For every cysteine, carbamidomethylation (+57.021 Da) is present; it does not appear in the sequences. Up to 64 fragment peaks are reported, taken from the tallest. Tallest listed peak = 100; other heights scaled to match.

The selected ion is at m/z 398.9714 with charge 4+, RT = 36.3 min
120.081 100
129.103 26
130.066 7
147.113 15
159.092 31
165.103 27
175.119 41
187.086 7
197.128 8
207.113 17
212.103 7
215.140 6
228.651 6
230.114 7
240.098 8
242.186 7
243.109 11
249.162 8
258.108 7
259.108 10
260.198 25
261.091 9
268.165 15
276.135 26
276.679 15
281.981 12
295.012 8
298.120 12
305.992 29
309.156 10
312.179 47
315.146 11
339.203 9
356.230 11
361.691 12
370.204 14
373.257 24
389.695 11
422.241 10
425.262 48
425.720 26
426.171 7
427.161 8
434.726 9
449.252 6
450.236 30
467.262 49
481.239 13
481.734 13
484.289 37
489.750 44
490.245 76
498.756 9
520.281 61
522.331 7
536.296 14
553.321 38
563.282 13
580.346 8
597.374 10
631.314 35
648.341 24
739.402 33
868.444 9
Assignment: KLNQLQEWQLHR (confidence 0.99)
Modifications: none; Molecular formula: C71H113N23O19; Monoisotopic mass: 1591.8583 Da; Intensity explained: 48%; Cleavages seen: 10 of 11; Source protein: Leucine-rich repeat-containing protein 39 (LRRC39, Q96DD0); Protein positions: 81-92; Taxon: Homo sapiens; Neutral mass: 1591.856 Da
Ions assigned:
120.081 100 ?
129.103 26 ?
130.066 7 ?
147.113 15 ?
159.092 31 imm(W)
165.103 27 ?
175.119 41 y1
187.086 7 ?
197.128 8 ?
207.113 17 ?
212.103 7 ?
215.140 6 ?
228.651 6 ?
230.114 7 int(QE-CO)
240.098 8 int(QE-H2O)
242.186 7 b2
243.109 11 int(NQ)
249.162 8 ?
258.108 7 int(QE)
259.108 10 ?
260.198 25 ?
261.091 9 ?
268.165 15 ?
276.135 26 ?
276.679 15 ?
281.981 12 ?
295.012 8 ?
298.120 12 ?
305.992 29 ?
309.156 10 ?
312.179 47 y2
315.146 11 int(WQ)
339.203 9 b3-NH3
356.230 11 b3
361.691 12 y5-NH3²⁺
370.204 14 y5²⁺
373.257 24 ?
389.695 11 ?
422.241 10 ?
425.262 48 y3
425.720 26 y6-H2O²⁺
426.171 7 ?
427.161 8 ?
434.726 9 y6²⁺
449.252 6 ?
450.236 30 ?
467.262 49 b4-NH3
481.239 13 ?
481.734 13 ?
484.289 37 b4
489.750 44 y7-H2O²⁺
490.245 76 y7-NH3²⁺
498.756 9 y7²⁺
520.281 61 ?
522.331 7 ?
536.296 14 y4-NH3
553.321 38 y4
563.282 13 ?
580.346 8 b5-NH3
597.374 10 b5
631.314 35 ?
648.341 24 ?
739.402 33 y5
868.444 9 y6

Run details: Source species: Homo sapiens. Dissociation method: HCD.